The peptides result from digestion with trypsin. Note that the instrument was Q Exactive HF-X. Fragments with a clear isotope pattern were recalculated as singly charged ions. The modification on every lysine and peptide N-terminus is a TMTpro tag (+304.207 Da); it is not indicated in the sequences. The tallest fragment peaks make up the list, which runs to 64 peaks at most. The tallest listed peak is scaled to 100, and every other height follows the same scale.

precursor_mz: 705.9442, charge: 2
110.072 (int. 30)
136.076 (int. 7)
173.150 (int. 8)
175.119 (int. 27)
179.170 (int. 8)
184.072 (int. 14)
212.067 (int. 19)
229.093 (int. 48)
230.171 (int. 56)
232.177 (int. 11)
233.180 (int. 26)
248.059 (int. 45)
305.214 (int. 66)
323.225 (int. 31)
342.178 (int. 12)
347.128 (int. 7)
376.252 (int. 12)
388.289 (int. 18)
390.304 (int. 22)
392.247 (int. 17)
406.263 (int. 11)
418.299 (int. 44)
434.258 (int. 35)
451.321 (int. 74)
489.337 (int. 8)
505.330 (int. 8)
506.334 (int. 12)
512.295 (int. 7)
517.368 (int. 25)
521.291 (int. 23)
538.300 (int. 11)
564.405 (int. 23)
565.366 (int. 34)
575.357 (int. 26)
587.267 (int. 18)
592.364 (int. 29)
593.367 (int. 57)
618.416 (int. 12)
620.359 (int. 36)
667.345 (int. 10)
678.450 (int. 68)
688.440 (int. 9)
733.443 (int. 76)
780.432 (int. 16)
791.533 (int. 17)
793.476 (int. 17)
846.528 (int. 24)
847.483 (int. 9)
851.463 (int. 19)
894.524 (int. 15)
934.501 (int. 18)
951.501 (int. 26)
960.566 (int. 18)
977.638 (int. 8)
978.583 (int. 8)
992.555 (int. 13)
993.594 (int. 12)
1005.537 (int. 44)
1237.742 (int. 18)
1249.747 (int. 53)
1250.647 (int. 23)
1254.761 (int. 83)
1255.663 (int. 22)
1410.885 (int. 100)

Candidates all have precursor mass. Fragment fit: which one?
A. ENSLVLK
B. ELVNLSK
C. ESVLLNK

ESVLLNK, candidate C. The b and y ions that match come to 6 for A, 4 for B and 11 for C.

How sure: fairly high
Fragment assignments:
* 451.321 = y1
* 565.366 = y2
* 678.450 = y3
* 791.533 = y4
* 977.638 = y6
* 434.258 = b1
* 521.291 = b2
* 620.359 = b3
* 733.443 = b4
* 846.528 = b5
* 960.566 = b6
* 406.263 = a1
* 592.364 = a3
* 1410.885 = precursor
* 305.214 = intact tag